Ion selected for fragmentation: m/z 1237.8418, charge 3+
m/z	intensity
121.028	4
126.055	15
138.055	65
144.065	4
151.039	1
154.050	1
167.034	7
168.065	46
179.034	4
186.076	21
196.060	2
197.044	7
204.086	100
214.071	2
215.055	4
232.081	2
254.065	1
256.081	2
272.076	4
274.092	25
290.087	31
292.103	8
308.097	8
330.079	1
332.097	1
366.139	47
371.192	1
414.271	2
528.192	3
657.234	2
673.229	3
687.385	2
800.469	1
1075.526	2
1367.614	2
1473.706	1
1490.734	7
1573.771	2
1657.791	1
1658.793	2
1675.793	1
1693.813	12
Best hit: N[Glycan:HexNAc4Hex5NeuAc1NeuGc1]STLC[Carbamidomethyl]DLC[Carbamidomethyl]IGPLK
Confidence: strong, 90%
Elemental formula: C146H243N23O83S2 | Precursor error: +2.5 ppm | Share of listed intensity explained: 84% | Order not shown by the fragments: N1-L4, C5-D6, C8-I9, G10-K13
Peak identities: 414.271 y4+ | 687.385 y6+ | 800.469 y7+ | 1075.526 y9+ | 138.055 oxonium HexNAc fragment | 144.065 oxonium HexNAc fragment | 168.065 oxonium HexNAc-2H2O | 186.076 oxonium HexNAc-H2O | 204.086 oxonium HexNAc | 274.092 oxonium NeuAc-H2O | 290.087 oxonium NeuGc-H2O | 292.103 oxonium NeuAc | 308.097 oxonium NeuGc | 366.139 oxonium HexHexNAc | 528.192 oxonium Hex2HexNAc | 657.234 oxonium HexHexNAcNeuAc | 1490.734 Y0+ | 1693.813 Y1+

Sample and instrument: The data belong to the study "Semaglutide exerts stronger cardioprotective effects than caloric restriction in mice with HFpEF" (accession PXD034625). The sample comes from Mus musculus. The sample: material: blood plasma. Protease used: trypsin. Dissociation method: HCD.